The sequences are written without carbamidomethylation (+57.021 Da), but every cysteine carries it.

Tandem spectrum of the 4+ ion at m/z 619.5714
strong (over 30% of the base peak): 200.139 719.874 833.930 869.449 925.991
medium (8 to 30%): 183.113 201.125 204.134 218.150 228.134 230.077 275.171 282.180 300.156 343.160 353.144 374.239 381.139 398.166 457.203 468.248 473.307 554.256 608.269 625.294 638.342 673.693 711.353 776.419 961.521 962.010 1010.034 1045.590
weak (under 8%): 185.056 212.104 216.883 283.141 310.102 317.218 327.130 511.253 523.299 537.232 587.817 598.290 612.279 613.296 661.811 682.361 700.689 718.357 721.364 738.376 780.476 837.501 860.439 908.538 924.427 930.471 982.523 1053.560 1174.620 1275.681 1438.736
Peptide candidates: no confident match

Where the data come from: The sample analysed here came from Mus musculus. Recorded for this sample: strain: C57BL/6; material: jejunum enterocytes. Enzyme: trypsin. Ions fragmented via HCD.